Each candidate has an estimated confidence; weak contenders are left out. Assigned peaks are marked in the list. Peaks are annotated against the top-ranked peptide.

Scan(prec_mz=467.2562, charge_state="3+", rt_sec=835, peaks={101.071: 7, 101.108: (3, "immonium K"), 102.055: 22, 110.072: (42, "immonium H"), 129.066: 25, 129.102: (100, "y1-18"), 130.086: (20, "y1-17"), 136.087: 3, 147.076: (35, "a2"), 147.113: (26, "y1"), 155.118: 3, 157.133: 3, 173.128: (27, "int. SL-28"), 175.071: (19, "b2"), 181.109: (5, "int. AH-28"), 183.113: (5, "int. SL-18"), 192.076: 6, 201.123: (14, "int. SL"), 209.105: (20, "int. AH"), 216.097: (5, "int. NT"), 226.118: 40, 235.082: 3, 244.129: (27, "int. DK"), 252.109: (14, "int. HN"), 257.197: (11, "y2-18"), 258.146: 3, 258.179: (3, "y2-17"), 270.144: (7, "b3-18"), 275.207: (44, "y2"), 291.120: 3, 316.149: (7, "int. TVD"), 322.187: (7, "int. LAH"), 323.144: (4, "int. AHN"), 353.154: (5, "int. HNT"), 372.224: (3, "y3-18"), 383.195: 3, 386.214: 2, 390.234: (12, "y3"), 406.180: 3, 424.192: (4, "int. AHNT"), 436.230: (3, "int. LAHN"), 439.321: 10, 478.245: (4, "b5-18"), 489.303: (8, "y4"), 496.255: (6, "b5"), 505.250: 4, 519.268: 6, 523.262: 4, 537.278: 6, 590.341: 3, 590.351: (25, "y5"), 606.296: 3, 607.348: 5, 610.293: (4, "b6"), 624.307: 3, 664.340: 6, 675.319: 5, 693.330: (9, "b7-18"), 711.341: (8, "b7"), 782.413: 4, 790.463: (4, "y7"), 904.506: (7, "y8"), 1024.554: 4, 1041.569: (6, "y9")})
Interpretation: SSLAHNTVTVDKK [99%]
Matched intensity: 75%
From protein: Heparinase II/III-like family protein (BG04_3375, A0A0B6AMV6)
Residues: 417-429
Organism: Priestia megaterium

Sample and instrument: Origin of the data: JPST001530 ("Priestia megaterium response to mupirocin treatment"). Species sampled: Priestia megaterium NBRC 15308 = ATCC 14581. The study examines the expression of two isoleucyl-tRNA synthetase genes (ileS1, constitutive; ileS2, stress-induced and conferring mupirocin resistance) in Priestia megaterium. Cells were grown under control conditions and with mupirocin, and their proteomes were analysed. The sample: strain: NBRC 15308 (ATCC 14581). Protein digestion was performed with trypsin. The mass spectrometer used for acquisition was Q Exactive.